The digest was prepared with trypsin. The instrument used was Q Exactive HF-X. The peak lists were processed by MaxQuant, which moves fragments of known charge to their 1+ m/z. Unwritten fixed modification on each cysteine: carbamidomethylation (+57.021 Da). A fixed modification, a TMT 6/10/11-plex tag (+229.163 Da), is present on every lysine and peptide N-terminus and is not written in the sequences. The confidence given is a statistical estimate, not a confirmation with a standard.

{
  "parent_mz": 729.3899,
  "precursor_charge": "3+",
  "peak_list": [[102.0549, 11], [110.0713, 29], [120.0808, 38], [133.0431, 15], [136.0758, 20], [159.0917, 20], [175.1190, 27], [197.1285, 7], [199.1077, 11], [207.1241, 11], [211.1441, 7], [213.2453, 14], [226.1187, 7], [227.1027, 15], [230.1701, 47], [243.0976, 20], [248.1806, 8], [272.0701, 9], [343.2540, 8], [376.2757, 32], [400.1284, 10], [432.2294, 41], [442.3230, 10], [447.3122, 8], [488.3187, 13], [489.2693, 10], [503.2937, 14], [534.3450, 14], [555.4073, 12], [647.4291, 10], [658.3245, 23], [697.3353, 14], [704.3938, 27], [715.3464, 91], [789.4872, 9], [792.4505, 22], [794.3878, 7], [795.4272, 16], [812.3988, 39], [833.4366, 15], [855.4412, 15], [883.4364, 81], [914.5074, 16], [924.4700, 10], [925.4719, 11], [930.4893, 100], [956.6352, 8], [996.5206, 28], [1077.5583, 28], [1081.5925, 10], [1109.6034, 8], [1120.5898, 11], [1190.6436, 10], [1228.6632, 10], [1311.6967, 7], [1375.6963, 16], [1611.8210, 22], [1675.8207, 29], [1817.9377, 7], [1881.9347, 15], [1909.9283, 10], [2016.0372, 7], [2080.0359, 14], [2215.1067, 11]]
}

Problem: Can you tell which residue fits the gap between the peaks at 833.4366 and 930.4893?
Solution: Delta = 97.0527; match: proline (P) (residue mass 97.0528).

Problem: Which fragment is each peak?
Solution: 175.1190 -> y1 +R, 488.3187 -> y4 +LSI, 704.3938 -> y6 +SE, 833.4366 -> y7 +E, 930.4893 -> y8 +P, 1077.5583 -> y9 +F, 1190.6436 -> y10 +L, 432.2294 -> b2 +SD, 658.3245 -> b4 +PE, 715.3464 -> b5 +G, 812.3988 -> b6 +P, 883.4364 -> b7 +A, 996.5206 -> b8 +L, 1109.6034 -> b9 +L, 697.3353 -> b5-H2O, 794.3878 -> b6-H2O, 855.4412 -> a7, 199.1077 -> internal-PE-CO, 226.1187 -> internal-GPA, 227.1027 -> internal-PE, 102.0549 -> imm. E, 120.0808 -> imm. F, 230.1701 -> intact tag

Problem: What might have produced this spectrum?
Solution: SDPEGPALLFPESELSIR 99%

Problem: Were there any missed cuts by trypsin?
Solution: Missed sites: 0.

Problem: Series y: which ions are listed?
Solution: y1, y4, y6, y7, y8, y9 and y10.

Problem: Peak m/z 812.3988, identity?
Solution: m/z: 812.3988 | Ion: b6 | Description: the first 6 residues (SDPEGP), charge 1+

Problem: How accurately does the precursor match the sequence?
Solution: Referenced to the computed m/z of 729.3896, the error is +0.4 ppm.